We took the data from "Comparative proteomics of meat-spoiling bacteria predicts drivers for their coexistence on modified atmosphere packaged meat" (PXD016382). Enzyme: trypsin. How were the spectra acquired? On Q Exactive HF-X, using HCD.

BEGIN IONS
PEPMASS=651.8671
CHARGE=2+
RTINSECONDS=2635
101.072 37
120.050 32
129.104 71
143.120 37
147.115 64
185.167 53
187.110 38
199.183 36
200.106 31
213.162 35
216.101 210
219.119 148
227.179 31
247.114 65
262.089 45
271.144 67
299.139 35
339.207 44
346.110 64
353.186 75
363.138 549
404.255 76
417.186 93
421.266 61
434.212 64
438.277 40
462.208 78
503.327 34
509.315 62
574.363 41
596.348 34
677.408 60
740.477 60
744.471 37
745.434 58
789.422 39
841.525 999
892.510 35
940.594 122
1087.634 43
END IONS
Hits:
  TNM[+15.9949]VPGLAVASVK (near certain)
Formula: C56H99N15O18S
Theoretical neutral mass: 1301.7013 Da
Precursor mass error: +14.1 ppm
Explained intensity: 79%
Bond coverage: 8 of 12
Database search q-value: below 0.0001
Annotation: [(147.115, "y1+"), (404.255, "y4+"), (503.327, "y5+"), (574.363, "y6+"), (744.471, "y8+"), (841.525, "y9+"), (421.266, "y9++"), (940.594, "y10+"), (1087.634, "y11+"), (216.101, "b2+"), (363.138, "b3+"), (462.208, "b4+"), (129.104, "y1-H2O+"), (299.139, "b3-CH4SO+"), (346.110, "b3-NH3+"), (434.212, "a4+"), (187.110, "SV internal"), (219.119, "M[+15.9949]V-CO internal"), (247.114, "M[+15.9949]V internal"), (262.089, "NM[+15.9949] internal"), (339.207, "PGLA internal"), (438.277, "PGLAV internal"), (509.315, "PGLAVA internal")]